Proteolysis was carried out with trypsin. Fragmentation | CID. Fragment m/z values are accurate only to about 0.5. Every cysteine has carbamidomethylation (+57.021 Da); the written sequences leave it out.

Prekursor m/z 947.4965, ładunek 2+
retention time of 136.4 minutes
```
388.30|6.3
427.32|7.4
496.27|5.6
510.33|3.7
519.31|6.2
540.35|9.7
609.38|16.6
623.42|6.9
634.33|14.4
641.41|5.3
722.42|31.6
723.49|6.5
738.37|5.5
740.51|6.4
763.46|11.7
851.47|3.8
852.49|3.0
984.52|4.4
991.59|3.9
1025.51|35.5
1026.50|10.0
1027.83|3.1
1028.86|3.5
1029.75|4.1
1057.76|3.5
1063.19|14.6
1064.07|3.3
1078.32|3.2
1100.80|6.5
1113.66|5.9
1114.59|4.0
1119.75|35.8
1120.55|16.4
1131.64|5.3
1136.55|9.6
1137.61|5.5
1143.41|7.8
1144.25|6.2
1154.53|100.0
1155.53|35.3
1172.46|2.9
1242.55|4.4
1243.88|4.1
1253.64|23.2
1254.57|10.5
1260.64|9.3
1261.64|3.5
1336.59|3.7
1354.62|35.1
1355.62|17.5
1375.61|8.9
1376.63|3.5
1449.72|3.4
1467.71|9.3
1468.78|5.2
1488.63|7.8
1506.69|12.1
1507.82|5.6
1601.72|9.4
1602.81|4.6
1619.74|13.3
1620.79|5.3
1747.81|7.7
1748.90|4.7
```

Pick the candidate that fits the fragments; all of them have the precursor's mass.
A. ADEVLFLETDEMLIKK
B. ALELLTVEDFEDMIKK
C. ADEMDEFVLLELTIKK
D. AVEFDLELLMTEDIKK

B.

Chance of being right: 0.99
Matched peaks:
y3 +IKK 388.30
y4 +M 519.31
y5 +D 634.33
y6 +E 763.46
y8 +DF 1025.51
y9 +E 1154.53
y10 +V 1253.64
y11 +T 1354.62
y12 +L 1467.71
b4 427.32
b5 +L 540.35
b6 +T 641.41
b7 +V 740.51
b9 +ED 984.52
b10 +F 1131.64
b11 +E 1260.64
b12 +D 1375.61
b13 +M 1506.69
b14 +I 1619.74
b15 +K 1747.81
y9-H2O 1136.55
y11-H2O 1336.59
y12-H2O 1449.72
b6-H2O 623.42
b7-H2O 722.42
b8-H2O 851.47
b10-H2O 1113.66
b11-H2O 1242.55
b13-H2O 1488.63
b14-H2O 1601.72
b7-H2O 13C 723.49
y8 13C 1026.50
y9-H2O 13C 1137.61
y9 13C 1155.53
y10 13C 1254.57
b11 13C 1261.64
y11 13C 1355.62
b12 13C 1376.63
y12 13C 1468.78
b13 13C 1507.82
b14-H2O 13C 1602.81
b14 13C 1620.79
b15 13C 1748.90